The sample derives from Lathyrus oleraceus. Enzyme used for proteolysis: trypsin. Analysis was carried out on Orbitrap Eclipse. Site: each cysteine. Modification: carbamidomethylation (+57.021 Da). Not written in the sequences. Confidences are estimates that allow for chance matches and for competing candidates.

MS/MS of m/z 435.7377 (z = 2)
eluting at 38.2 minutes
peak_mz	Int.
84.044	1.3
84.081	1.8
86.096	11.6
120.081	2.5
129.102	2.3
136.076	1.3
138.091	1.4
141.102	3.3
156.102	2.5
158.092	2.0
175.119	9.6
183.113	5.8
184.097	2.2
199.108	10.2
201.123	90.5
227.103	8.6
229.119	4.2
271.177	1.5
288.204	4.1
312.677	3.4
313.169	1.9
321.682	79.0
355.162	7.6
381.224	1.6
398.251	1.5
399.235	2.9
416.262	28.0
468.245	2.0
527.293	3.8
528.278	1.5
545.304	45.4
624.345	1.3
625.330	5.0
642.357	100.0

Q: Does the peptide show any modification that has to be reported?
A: Nope.

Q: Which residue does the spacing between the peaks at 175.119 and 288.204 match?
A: Subtraction gives 113.085, which matches the residue mass of leucine or isoleucine (L/I) (113.084).

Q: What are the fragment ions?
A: 175.12 = y1 +R, 288.20 = y2 +L, 416.26 = y3 +Q, 545.30 = y4 +E, 642.36 = y5 +P, 321.68 = y5^2+, 229.12 = b2 +DL, 158.09 = y1-17, 271.18 = y2-17, 398.25 = y3-18, 399.24 = y3-17, 527.29 = y4-18, 528.28 = y4-17, 624.35 = y5-18, 625.33 = y5-17, 312.68 = y5-18^2+, 313.17 = y5-17^2+, 201.12 = a2, 199.11 = internal-PE-28, 227.10 = internal-PE, 355.16 = internal-PEQ, 468.25 = internal-LPEQ, 84.04 = imm E-18, 86.10 = imm L/I

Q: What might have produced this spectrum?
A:
* DLPEQLR, probability 99%

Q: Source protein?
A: Protein kinase domain-containing protein (KIW84_041996, A0A9D4XA35, Pisum sativum), residues 335 to 341.

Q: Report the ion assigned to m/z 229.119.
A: At m/z 229.119: b2, corresponding to the first 2 residues (DL), charge 1+.

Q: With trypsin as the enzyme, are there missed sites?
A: None.

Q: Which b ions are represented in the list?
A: b2.